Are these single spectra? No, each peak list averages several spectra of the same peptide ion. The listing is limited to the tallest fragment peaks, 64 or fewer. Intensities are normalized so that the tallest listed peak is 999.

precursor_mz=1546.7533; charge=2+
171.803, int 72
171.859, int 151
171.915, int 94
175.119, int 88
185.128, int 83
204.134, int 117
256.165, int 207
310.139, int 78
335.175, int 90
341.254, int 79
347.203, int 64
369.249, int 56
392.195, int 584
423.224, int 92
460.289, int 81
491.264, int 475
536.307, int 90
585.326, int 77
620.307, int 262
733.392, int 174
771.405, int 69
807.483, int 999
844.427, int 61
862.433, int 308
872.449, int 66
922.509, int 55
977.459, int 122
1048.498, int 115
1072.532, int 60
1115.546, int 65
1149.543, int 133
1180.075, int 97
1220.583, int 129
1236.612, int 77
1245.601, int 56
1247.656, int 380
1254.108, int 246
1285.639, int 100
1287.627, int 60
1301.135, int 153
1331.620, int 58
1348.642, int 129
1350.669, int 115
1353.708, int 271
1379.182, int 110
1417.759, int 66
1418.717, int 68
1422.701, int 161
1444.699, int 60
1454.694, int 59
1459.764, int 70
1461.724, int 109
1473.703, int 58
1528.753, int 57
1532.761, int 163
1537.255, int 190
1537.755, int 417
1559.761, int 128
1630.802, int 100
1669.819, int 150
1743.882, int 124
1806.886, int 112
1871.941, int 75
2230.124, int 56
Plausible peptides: {"LAAITDWTAEN[Deamidated]VHHAIQATADELEVGMGK": "99%"}
PTMs: deamidation on N11
Calculated mass: 3091.4921 Da
Share of listed intensity explained: 49%
Backbone bonds with an ion: 24 of 28
From protein: Glutamate--tRNA ligase (gltX, P04805)
Position in protein: 395-423
Stretches of unproven order: L1-A2, T5-D6, A9-E10, N11-V12
Ions assigned: 185.128 b2, 204.134 y2, 256.165 b3, 335.175 y3, 341.254 a4, 369.249 b4, 392.195 y4, 491.264 y5, 585.326 b6, 620.307 y6, 733.392 y7, 771.405 b7, 844.427 y8-H2O, 862.433 y8, 872.449 b8, 977.459 y9, 1048.498 y10, 1072.532 b10, 1149.543 y11, 1220.583 y12, 1331.620 y13-NH3, 1348.642 y13, 1444.699 y14-NH3, 1454.694 y27 2+, 1461.724 y14, 1473.703 b28 2+, 1532.761 y15, 1537.755 prec-H2O 2+, 1669.819 y16, 1806.886 y17

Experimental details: organism=Escherichia coli. Acquired with HCD fragmentation.